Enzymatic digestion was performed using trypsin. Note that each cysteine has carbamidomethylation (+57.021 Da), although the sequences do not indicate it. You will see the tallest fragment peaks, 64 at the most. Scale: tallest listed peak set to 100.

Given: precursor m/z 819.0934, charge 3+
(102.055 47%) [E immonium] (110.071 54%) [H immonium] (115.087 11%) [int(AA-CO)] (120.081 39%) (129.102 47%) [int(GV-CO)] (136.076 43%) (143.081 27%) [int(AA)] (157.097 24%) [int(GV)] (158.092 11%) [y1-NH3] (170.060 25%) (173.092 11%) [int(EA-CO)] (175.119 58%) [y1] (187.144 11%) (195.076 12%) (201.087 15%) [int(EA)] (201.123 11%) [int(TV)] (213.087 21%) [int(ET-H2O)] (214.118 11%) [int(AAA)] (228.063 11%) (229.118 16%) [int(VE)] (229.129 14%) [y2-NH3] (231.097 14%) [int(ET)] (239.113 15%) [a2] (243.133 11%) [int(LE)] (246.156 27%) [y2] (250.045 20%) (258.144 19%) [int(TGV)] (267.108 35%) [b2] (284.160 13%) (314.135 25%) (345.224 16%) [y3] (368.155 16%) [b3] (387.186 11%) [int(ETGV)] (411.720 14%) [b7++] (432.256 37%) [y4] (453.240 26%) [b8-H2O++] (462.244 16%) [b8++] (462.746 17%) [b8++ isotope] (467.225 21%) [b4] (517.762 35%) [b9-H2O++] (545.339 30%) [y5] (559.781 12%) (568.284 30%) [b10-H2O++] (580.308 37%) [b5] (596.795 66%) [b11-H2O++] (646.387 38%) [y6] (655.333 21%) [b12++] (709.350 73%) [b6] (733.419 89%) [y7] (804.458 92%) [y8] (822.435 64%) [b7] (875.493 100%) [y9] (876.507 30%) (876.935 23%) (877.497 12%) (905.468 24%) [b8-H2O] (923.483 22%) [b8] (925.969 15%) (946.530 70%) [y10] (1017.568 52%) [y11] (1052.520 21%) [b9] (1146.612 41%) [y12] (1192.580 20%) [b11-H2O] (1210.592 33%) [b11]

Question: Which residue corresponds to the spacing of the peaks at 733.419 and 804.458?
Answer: The peaks are 71.039 apart, matching alanine (A) with residue mass 71.037.

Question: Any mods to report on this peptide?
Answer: Nope.

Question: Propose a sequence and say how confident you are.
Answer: HETVLELTETGVEAAAASTISVAR - confident, 99%

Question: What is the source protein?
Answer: Plasma protease C1 inhibitor (Serping1, Q6P734), residues 447 to 470.

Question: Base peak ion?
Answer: You are looking at y9 at m/z 875.493, which corresponds to the last 9 residues (AASTISVAR), charge 1+.